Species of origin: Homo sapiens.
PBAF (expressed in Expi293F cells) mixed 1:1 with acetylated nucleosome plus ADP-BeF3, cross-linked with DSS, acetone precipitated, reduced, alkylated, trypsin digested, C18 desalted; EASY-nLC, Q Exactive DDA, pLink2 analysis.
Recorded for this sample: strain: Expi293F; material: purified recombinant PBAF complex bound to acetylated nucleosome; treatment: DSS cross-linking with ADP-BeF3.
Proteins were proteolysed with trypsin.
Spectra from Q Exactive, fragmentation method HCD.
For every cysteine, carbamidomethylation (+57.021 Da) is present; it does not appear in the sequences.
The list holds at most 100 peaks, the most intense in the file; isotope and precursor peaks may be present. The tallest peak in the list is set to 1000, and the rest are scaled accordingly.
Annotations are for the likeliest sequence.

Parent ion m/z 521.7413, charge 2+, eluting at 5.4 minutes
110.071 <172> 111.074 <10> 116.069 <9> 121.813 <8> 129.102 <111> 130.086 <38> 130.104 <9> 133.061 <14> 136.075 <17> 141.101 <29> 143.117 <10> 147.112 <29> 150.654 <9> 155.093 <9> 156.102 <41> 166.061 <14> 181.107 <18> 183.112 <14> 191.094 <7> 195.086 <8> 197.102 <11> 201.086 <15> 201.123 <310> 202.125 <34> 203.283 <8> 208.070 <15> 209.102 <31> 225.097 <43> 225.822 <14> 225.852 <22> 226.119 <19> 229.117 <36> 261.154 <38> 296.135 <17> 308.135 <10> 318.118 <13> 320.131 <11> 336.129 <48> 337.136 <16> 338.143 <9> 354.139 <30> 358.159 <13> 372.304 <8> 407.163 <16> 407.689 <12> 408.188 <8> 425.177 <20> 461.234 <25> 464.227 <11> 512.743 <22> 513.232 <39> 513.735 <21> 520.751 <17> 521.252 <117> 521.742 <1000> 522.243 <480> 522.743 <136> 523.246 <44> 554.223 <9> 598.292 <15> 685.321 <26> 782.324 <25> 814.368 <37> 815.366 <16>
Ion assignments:
| m/z | ion |
|---|---|
| 147.112 | y1 +K |
| 261.154 | y2 +N |
| 461.234 | y4 +AE |
| 598.292 | y5 +H |
| 685.321 | y6 +S |
| 814.368 | y7 +E |
| 407.689 | y7++ |
| 464.227 | y8++ +I |
| 229.117 | b2 +DI |
| 358.159 | b3 +E |
| 782.324 | b7 |
| 129.102 | y1-H2O |
| 130.086 | y1-NH3 |
| 201.123 | a2 |
| 513.232 | p-NH3++ |
| 521.742 | p++ |
| 181.107 | internal-HA-CO |
| 197.102 | internal-SH-CO |
| 201.086 | internal-AE |
| 209.102 | internal-HA |
| 225.097 | internal-SH |
| 296.135 | internal-SHA |
| 320.131 | internal-HAE-H2O |
| 336.129 | internal-ESH-H2O |
| 338.143 | internal-HAE |
| 354.139 | internal-ESH |
| 425.177 | internal-ESHA |
| 110.071 | imm(H) |
| 111.074 | imm(H) isotope |
| 130.104 | y1-H2O isotope |
| 202.125 | a2 isotope |
| 408.188 | y7++ isotope |
| 513.735 | p-NH3++ isotope |
| 522.243 | p++ isotope |
| 522.743 | p++ 2nd isotope |
| 523.246 | p++ 3rd isotope |
| 815.366 | y7 isotope |
ID: DIESHAENK (0.99)
Modified residues: none
Calculated monoisotopic mass: 1041.4727 Da
Share of listed intensity explained: 86%
Protein match: Chromatin-remodeling ATPase INO80 (INO80, Q9ULG1)
Residues: 716-724
Organism: Homo sapiens
Residues the ladder does not order: A6-E7